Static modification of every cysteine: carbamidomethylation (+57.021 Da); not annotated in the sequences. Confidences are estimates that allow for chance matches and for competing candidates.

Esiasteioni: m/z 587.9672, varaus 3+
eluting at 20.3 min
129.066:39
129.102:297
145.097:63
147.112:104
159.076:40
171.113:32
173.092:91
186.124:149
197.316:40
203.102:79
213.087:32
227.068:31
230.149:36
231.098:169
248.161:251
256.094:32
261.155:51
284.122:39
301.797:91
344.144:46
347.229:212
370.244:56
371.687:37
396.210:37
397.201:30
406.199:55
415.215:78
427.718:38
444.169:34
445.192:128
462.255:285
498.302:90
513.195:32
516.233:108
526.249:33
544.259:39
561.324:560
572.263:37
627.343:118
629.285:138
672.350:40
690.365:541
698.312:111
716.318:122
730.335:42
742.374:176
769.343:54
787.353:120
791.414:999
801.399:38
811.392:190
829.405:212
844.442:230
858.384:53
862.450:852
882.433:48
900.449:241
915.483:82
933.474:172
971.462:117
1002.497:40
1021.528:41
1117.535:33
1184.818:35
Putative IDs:
#1 IGKAGAEDSAATEVDVTK | 0.99
PTMs: none | Elemental formula: C73H124N20O30 | Calculated monoisotopic mass: 1760.8792 Da | Precursor mass error: +0.3 ppm | Share of listed intensity explained: 80% | Bond coverage: 14 of 17 | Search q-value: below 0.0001 | Protein: Large ribosomal subunit protein uL3 (SMACR_04198, A0A8S8ZHN6) | Residues: 286-303 | Precursor neutral mass: 1760.880 Da
Labelled peaks: 129.066 is internal-AG; 129.102 is y1-H2O; 145.097 is internal-AT-CO; 147.112 is y1; 159.076 is internal-SA; 171.113 is b2; 173.092 is internal-AT; 186.124 is internal-GK; 203.102 is internal-TE-CO; 213.087 is internal-TE-H2O; 230.149 is y2-H2O; 231.098 is internal-TE; 248.161 is y2; 344.144 is internal-EVD; 347.229 is y3; 370.244 is b4; 371.687 is b8++; 396.210 is y7++; 406.199 is b9-H2O++; 415.215 is internal-VDVT; 445.192 is internal-TEVD; 462.255 is y4; 498.302 is b6; 561.324 is y5; 627.343 is b7; 672.350 is y6-H2O; 690.365 is y6; 742.374 is b8; 791.414 is y7; 811.392 is b9-H2O; 829.405 is b9; 844.442 is y8-H2O; 862.450 is y8; 882.433 is b10-H2O; 900.449 is b10; 915.483 is y9-H2O; 1117.535 is y11-H2O

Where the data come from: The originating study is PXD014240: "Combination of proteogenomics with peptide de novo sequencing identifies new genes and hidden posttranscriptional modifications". The sample comes from Sordaria macrospora. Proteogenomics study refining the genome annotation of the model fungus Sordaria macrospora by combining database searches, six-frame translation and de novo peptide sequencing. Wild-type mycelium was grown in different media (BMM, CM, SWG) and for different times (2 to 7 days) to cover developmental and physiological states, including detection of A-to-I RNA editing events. The sample: strain: R19027 (wild type); genotype: wild type; genome: PRJNA391581; material: mycelium; time: 7 days; medium: BMM liquid medium; method: trypsin digestion, pH 8. The peptides come from proteins digested with trypsin.